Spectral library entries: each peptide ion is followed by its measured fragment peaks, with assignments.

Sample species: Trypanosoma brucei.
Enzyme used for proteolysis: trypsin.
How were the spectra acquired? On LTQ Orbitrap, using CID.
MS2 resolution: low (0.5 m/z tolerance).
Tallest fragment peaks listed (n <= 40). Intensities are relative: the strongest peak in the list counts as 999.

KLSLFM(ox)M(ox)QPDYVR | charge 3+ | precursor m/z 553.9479
325.2/275 "y5 2+"
329.7/79
423.2/109
437.1/172 "y3"
442.4/242 "b7 2+ or b4"
444.7/118
450.8/256
472.8/100
474.6/132
492.3/92
497.5/224 "b8-H2O 2+"
501.1/118
506.4/661 "b8 2+"
516.3/105
517.5/155
521.8/97
527.2/238 "y8-H2O 2+"
528.4/83
531.9/172
532.7/305
536.0/600 "y8 2+"
536.6/171
539.3/93
542.2/101
544.6/328
545.4/75
570.2/108
589.3/188 "b5"
601.7/162
610.0/237 "y9 2+"
644.8/91
649.4/999 "y5"
650.4/291 "y5 13C"
659.3/87
701.4/129
709.4/93
710.3/74
736.4/144 "b6"
746.0/106
1011.4/124 "b8"
P(correct): 0.99

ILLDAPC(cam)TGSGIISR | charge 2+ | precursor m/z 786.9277
261.9/29
342.2/34
375.4/56 "y3"
413.0/113
507.0/31
522.6/34
524.5/121 "y10 2+"
526.2/72 "b5"
559.5/70
673.9/172 "y13 2+"
688.3/35
689.6/83 "y7"
704.9/42
711.1/39
716.5/36
722.5/129
723.7/30
739.2/35
742.5/46
755.4/44 "a7"
764.1/58
766.7/40
768.5/54
769.4/94
771.6/31
773.3/32 "y8-NH3"
933.4/31 "y9-NH3"
950.5/36 "y9"
1047.5/999 "y10"
1048.6/254 "y10 13C"
1083.2/34
1118.5/214 "y11"
1119.4/115 "y11 13C"
1146.4/31
1198.5/65 "b12"
1199.4/44 "b12 13C"
1233.6/227 "y12"
1234.6/53 "y12 13C"
1346.7/91 "y13"
1347.7/36 "y13 13C"
P(correct): 0.99

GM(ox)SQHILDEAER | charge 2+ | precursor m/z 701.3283
375.0/44
473.2/24
475.2/24
486.4/46
492.0/33 "y8 2+"
504.3/198 "y4"
505.3/38 "y4 13C"
557.3/42 "b5"
572.9/37
586.6/40
587.2/41
599.4/40 "y10 2+"
606.3/48
607.3/23
619.3/80 "y5"
620.3/41 "y5 13C"
634.6/24
643.4/32
652.1/174
652.9/39
654.3/32
660.6/79
661.5/25
669.5/999
670.5/46
678.5/23
679.8/44
683.3/108
684.3/43
692.4/33 "prec-H2O 2+"
732.4/196 "y6"
834.4/34
845.3/107 "y7"
898.5/84 "b8"
899.4/36 "b8 13C"
982.5/66 "y8"
983.4/83
1099.6/25
1163.7/59
1227.4/40
P(correct): 0.99